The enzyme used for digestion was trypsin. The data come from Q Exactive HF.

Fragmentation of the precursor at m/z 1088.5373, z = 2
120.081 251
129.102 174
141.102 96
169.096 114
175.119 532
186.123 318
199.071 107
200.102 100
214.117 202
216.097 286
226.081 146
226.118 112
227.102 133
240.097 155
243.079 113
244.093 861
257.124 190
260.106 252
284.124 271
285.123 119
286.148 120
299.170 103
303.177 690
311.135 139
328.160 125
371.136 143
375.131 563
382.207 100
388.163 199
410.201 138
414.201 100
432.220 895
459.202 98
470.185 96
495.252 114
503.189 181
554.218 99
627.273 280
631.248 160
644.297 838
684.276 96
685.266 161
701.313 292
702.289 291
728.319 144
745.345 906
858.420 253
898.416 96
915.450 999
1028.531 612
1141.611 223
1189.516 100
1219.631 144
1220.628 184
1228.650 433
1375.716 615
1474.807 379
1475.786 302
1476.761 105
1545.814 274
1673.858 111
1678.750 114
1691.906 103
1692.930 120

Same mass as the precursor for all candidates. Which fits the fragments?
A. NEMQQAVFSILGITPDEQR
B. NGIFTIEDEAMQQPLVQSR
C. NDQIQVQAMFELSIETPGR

Answer: A
Matched b and y ions per candidate: 19 for A, 2 for B and 1 for C.

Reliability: 99%
Assignments: 915.450: y8; 745.345: y6; 432.220: y3; 244.093: b2; 644.297: y5; 303.177: y2; 1375.716: y12; 1028.531: y9; 375.131: b3; 175.119: y1; 1228.650: y11; 1474.807: y13; 702.289: b6; 216.097: a2; 627.273: y5-NH3; 1545.814: y14; 858.420: y7; 260.106: internal MQ; 120.081: imm. F; 1141.611: y10; 388.163: internal MQQ; 257.124: internal QQ; 503.189: b4; 685.266: b6-NH3; 631.248: b5; 226.081: b2-H2O; 728.319: y6-NH3; 328.160: internal QQA; 286.148: y2-NH3; 1673.858: y15; 299.170: internal QAV; 200.102: internal QA; 459.202: internal MQQA; 470.185: internal PDEQ; 684.276: b6-H2O; 898.416: y8-NH3